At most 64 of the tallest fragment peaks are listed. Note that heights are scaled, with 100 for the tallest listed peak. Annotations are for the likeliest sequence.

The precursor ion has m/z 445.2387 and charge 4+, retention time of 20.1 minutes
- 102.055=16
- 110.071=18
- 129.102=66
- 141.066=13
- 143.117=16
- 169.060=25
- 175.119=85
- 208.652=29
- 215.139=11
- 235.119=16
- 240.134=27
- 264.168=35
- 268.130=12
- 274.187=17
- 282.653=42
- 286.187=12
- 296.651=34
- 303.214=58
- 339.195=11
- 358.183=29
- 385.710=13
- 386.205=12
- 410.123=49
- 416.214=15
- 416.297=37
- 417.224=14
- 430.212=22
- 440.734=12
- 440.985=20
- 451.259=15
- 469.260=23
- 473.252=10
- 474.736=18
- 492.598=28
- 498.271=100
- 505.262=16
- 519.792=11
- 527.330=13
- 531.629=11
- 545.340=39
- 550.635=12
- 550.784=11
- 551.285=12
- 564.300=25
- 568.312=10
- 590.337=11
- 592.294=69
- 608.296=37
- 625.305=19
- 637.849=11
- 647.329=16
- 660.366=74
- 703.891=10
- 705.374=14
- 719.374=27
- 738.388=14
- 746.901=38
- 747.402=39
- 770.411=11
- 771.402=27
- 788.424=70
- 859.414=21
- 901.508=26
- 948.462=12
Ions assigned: {"a(1)": 102.06, "imm. H": 110.07, "b(2)-H2O": 169.06, "y(1)": 175.12, "y(3) 2+": 208.65, "int(PH)": 235.12, "y(4)-H2O 2+": 264.17, "b(3)-H2O": 268.13, "y(2)-NH3": 286.19, "y(2)": 303.21, "int(SNR)": 358.18, "y(6)-H2O 2+": 385.71, "y(6)-NH3 2+": 386.21, "y(3)": 416.30, "b(8)-H2O 2+": 430.21, "p-H2O 4+": 440.73, "p-NH3 4+": 440.99, "y(7) 2+": 451.26, "y(11) 3+": 469.26, "y(12) 3+": 498.27, "int(NRPH)": 505.26, "y(8) 2+": 519.79, "y(4)-H2O": 527.33, "y(4)": 545.34, "b(10)-H2O 2+": 550.78, "b(10)-H2O 2+ 13C": 551.29, "y(9) 2+": 568.31, "b(11)-H2O 2+": 608.30, "b(6)-H2O": 625.31, "y(10)-NH3 2+": 637.85, "y(5)": 660.37, "y(12)-NH3 2+": 738.39, "y(12) 2+": 746.90, "y(12) 2+ 13C": 747.40, "y(6)-H2O": 770.41, "y(6)-NH3": 771.40, "y(6)": 788.42, "b(8)-H2O": 859.41, "y(7)": 901.51}
What it could be:
* EGVSNRPHLQDELKR (prob. 99%)
Mods: none
Calculated mass: 1776.9231 Da
Precursor error: +1.5 ppm
Matched intensity: 65%
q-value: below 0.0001
Source protein: Acetyl-coenzyme A synthetase (TGME49_266640, A0A125YT21)
Protein positions: 625-639
Taxon: Toxoplasma gondii
Measured neutral mass: 1776.926 Da
Residues whose order the peaks leave open: E1-V3, N5-R6

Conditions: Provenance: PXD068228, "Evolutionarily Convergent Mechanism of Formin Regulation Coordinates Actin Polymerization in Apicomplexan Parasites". Sample species: Toxoplasma gondii ME49. Sample details: strain: ME49; extract: in-gel tryptic digest. Digested with trypsin. The mass spectrometer used for acquisition was Orbitrap Eclipse.